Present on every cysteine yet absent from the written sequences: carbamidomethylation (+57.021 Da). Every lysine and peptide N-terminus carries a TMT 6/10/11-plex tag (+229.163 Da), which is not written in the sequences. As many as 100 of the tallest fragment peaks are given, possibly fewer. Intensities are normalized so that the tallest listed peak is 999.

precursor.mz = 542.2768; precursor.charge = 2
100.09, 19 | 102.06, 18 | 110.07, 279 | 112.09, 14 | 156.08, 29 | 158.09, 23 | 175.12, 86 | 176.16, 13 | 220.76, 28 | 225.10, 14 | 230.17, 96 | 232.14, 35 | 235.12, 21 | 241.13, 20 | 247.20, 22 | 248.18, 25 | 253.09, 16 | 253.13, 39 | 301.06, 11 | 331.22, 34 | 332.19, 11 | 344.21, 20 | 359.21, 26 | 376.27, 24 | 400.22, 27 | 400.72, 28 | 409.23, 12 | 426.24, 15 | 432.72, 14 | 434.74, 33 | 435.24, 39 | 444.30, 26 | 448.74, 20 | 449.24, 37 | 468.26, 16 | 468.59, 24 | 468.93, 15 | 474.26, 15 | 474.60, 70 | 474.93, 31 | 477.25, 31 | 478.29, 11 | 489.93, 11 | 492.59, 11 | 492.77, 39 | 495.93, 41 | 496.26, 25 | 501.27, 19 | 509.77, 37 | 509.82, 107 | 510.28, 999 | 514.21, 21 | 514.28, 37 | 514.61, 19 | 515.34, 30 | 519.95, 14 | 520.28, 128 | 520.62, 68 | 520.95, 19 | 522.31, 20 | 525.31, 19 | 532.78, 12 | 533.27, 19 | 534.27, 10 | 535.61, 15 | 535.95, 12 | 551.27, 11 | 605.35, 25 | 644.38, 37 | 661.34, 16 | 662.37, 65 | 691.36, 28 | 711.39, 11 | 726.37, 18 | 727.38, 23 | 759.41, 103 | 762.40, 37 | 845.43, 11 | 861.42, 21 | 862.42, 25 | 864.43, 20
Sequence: EFGQAM(+15.99)R, 90%
Theoretical neutral mass: 1082.5382 Da; Mass error: +0.8 ppm; Share of listed intensity explained: 40%; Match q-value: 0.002; Taxon: Oceanidesulfovibrio marinus; Neutral mass: 1082.539 Da; Stretches of unproven order: F2-Q4
Annotation: 510.28 is p-CH4SO(2+) | 230.17 is whole tag | 175.12 is y1 | 762.40 is b5 | 331.22 is a1 | 691.36 is b4 | 359.21 is b1 | 158.09 is y1-NH3 | 533.27 is p-H2O(2+) | 102.06 is imm(E) | 661.34 is y6-CH4SO | 112.09 is imm(R-NH3) | 845.43 is b6-CH4SO | 478.29 is a2

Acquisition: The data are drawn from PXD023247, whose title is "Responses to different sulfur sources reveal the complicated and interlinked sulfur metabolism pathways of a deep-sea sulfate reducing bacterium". Source species: Oceanidesulfovibrio marinus. Sample conditions: run type: fraction series; strain: CS1; material: cells. The sample was digested using trypsin. Spectra were recorded on Q Exactive Plus using HCD fragmentation.